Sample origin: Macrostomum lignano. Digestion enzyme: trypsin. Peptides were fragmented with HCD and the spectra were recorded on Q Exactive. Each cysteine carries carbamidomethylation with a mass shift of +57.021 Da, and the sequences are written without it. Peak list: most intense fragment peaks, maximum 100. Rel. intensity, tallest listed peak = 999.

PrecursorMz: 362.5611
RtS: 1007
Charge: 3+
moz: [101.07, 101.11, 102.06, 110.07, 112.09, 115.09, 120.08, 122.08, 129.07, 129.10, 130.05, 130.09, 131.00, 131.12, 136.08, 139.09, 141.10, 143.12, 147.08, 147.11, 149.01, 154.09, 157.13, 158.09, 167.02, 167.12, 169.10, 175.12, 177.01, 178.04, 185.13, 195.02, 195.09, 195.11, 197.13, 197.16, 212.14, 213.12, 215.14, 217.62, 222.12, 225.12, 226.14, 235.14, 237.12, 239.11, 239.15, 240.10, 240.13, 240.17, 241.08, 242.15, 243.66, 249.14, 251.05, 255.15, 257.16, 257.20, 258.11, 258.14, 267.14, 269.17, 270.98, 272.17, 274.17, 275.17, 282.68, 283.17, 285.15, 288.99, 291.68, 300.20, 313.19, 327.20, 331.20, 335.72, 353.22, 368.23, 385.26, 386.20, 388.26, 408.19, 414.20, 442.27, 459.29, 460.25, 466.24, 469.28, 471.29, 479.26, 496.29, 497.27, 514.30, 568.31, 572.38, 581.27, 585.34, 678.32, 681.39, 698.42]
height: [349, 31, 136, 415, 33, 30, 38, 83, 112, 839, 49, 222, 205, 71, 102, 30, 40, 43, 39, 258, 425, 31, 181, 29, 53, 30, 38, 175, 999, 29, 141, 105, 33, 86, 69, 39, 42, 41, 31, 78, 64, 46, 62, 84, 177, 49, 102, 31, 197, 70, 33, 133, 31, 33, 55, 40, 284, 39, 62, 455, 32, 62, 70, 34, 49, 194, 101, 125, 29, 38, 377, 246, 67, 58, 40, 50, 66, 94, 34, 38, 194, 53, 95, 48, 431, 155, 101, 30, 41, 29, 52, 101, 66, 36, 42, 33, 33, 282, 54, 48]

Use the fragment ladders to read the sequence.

Neutral precursor mass: 1084.661 Da, from m/z 362.5611 at charge 3+.

y ions in order from the C-terminus, measured from water plus a proton (19.018):
y1 147.11: +128.09 = K
y2 275.17: +128.06 = Q
y3 388.26: +113.09 = L/I
y4 459.29: +71.03 = A
y5 572.38: +113.09 = L/I
Last y -> MH+ (whole peptide): 513.29 = an open gap

b-ion series, N-terminus onward, starting at 1.007 (a proton):
b2 257.20: +256.19 = perhaps K + K
b3 385.26: +128.06 = Q
b4 514.30: +129.04 = E
b6 698.42: +184.12 = a gap consistent with A + L/I
MH+ minus water minus the last b ion: 369.24 = an open gap

From these steps alone: <gap 256.19>QELALQK. Read L as L or I.

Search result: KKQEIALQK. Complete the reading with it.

KK weighs 256.190, for the gap of 256.19.
Its calculated mass is 1084.660 Da, and the precursor gives 1084.661.

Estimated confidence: 0.99
Explained peaks:
147.11: y1
275.17: y2
388.26: y3
459.29: y4
572.38: y5
257.20: b2
129.10: b2^2
385.26: b3
514.30: b4
698.42: b6
130.09: y1-17
257.16: y2-18
258.14: y2-17
442.27: y4-17
240.17: b2-17
368.23: b3-17
496.29: b4-18
497.27: b4-17
249.14: b4-17^2
681.39: b6-17
101.11: a1
313.19: internal ALQ
386.20: internal KQE
101.07: Q immonium
102.06: E immonium